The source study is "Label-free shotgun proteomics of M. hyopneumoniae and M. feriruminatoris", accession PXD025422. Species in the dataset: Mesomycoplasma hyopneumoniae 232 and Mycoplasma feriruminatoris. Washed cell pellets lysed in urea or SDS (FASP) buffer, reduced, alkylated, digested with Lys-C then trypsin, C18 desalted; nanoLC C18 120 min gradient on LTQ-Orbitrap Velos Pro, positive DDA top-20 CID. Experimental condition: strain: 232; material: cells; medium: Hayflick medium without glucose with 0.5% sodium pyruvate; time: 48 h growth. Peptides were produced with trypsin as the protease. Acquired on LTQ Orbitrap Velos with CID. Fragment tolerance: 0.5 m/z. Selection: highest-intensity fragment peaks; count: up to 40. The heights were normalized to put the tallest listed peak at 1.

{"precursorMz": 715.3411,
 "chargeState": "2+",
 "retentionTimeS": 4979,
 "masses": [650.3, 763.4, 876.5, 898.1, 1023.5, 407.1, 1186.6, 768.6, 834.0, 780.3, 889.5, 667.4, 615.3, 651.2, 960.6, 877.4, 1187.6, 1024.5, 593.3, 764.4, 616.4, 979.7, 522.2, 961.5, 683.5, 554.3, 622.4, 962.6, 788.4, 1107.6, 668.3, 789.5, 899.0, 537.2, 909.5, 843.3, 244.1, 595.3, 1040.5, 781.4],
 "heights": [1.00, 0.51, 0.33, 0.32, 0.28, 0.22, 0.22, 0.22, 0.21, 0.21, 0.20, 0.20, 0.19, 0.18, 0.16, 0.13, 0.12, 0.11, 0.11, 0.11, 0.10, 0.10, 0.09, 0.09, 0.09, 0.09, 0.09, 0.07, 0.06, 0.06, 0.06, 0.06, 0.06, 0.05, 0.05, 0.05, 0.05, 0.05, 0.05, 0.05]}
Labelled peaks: [(522.2, "y(4)"), (593.3, "y(5)"), (650.3, "y(6)"), (763.4, "y(7)"), (876.5, "y(8)"), (1023.5, "y(9)"), (1186.6, "y(10)"), (244.1, "b(2)"), (407.1, "b(3)"), (554.3, "b(4)"), (667.4, "b(5)"), (780.3, "b(6)"), (537.2, "b(4)-NH3"), (651.2, "y(6) M+1"), (668.3, "b(5) M+1"), (764.4, "y(7) M+1"), (781.4, "b(6) M+1"), (877.4, "y(8) M+1"), (1024.5, "y(9) M+1"), (1187.6, "y(10) M+1")]
Match: NEYFLIGAEMDK
Assignment confidence: probable, 90%
Mods: none
Calculated monoisotopic mass: 1428.6595 Da
Mass error: +5.7 ppm
Share of listed intensity explained: 64%
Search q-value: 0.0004
Neutral mass: 1428.668 Da